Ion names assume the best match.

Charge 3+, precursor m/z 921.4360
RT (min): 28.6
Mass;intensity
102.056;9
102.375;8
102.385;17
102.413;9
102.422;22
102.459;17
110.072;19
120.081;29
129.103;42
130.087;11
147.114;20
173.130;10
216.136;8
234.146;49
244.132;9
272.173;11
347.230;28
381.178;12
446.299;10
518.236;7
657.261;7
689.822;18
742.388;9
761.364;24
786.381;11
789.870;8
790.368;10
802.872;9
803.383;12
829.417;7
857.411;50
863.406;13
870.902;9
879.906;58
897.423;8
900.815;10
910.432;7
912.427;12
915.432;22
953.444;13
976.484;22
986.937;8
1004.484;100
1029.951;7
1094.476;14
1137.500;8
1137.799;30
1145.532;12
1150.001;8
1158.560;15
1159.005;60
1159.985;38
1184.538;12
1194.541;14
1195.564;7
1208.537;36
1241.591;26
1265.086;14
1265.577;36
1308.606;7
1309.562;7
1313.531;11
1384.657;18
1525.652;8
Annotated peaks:
m/z 102.056: imm(E)
m/z 110.072: imm(H)
m/z 120.081: imm(F)
m/z 129.103: y1-H2O
m/z 130.087: y1-NH3
m/z 147.114: y1
m/z 216.136: y2-H2O
m/z 234.146: y2
m/z 347.230: y3
m/z 381.178: int PGPE
m/z 446.299: y4
m/z 518.236: int PGPEH
m/z 689.822: y12^2+
m/z 761.364: b14^2+
m/z 786.381: b7
m/z 789.870: b15^2+
m/z 790.368: b15^2+ 13C
m/z 802.872: y14^2+
m/z 829.417: a8
m/z 857.411: b8
m/z 863.406: b16^2+
m/z 870.902: y16-H2O^2+
m/z 879.906: y16^2+
m/z 915.432: precursor-H2O^3+
m/z 953.444: y17^2+
m/z 976.484: a9
m/z 1004.484: b9
m/z 1029.951: b19^2+
m/z 1094.476: b20^2+
m/z 1150.001: b21-H2O^2+
m/z 1158.560: b11
m/z 1159.005: b21^2+
m/z 1208.537: b22^2+
m/z 1241.591: y11
m/z 1265.086: b23^2+
m/z 1265.577: b23^2+ 13C
m/z 1308.606: b24^2+
m/z 1384.657: b13
Best candidate: REEVQSGAFPGPEHGFDMSEEVLSK
Certainty: high, 99%
Theoretical neutral mass: 2761.2654 Da
Intensity explained: 73%
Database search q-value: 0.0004
Protein match: 3-methyl-2-oxobutanoate hydroxymethyltransferase (panB, A0A1M6DZG1)
Order not fixed by the main ion series: R1-G7, P10-G11, P12-E13, D17-S19

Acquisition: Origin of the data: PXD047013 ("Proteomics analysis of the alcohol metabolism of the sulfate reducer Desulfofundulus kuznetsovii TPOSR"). The sample was sourced from Desulfofundulus sp. TPOSR. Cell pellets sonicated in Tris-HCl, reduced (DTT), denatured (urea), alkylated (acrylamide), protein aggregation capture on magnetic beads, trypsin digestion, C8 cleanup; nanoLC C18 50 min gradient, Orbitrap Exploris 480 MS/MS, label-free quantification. Experimental condition: strain: TPOSR (DSM 110707); genome: GCF_011393055.1; material: cells; treatment: methanol (20 mM) as electron donor; time: mid-exponential phase. Proteolytic enzyme: trypsin. Fragment spectra were generated by HCD and measured on Orbitrap Exploris 480.